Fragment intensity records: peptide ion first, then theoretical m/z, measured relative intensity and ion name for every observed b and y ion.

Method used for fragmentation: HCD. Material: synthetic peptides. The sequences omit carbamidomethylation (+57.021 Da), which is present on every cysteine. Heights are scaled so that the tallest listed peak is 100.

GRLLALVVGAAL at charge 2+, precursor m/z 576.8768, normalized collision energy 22
132.102 11 y1+
203.139 35 y2+
274.176 2 y3+
331.198 12 y4+
362.247 3 b7++
411.782 10 b8++
430.266 15 y5+
440.292 46 b9++
440.298 46 b4+
475.811 100 b10++
511.329 70 b11++
511.335 70 b5+
529.334 5 y6+
624.419 9 b6+
723.488 28 b7+
822.556 30 b8+
879.577 13 b9+
950.615 46 b10+
1021.652 15 b11+

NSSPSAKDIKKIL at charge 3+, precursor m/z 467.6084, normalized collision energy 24
132.102 4 y1+
202.082 33 b2+
245.186 4 y2+
289.114 6 b3+
307.734 34 y5++
365.247 1 y6++
373.281 3 y3+
464.813 2 y8++
501.376 4 y4+
508.329 5 y9++
556.856 100 y10++
600.372 89 y11++
614.460 2 y5+
635.362 5 b12++
643.888 51 y12++
729.487 2 y6+
787.358 6 b8+
857.582 1 y7+

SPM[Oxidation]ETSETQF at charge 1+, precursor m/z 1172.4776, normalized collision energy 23
294.145 2 y2+
332.127 1 b3+
395.193 3 y3+
461.170 12 b4+
562.218 41 b5+
611.267 3 y5+
649.250 16 b6+
712.315 8 y6+
778.292 59 b7+
841.357 7 y7+
879.340 60 b8+
988.393 18 y8+
1007.399 100 b9+
1085.446 5 y9+

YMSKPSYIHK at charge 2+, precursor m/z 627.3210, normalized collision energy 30
147.113 12 y1+
284.172 26 y2+
295.111 23 b2+
372.706 1 y6++
382.143 12 b3+
397.256 5 y3+
436.753 3 y7++
480.269 17 y8++
510.238 3 b4+
545.789 18 y9++
554.268 9 b9++
560.319 2 y4+
647.351 3 y5+
744.404 100 y6+
857.386 5 b7+
872.499 11 y7+
959.531 55 y8+
970.470 23 b8+
1090.571 6 y9+
1107.529 9 b9+

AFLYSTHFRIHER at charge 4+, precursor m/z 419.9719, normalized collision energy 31
175.119 32 y1+
219.113 10 b2+
304.162 4 y2+
332.182 3 y7+++
365.865 2 y8+++
394.876 4 y9+++
429.241 7 y6++
441.220 3 y3+
449.230 9 y10+++
486.925 2 y11+++
497.770 9 y7++
548.294 15 y8++
554.305 3 y4+
591.810 100 y9++
673.342 85 y10++
729.884 6 y11++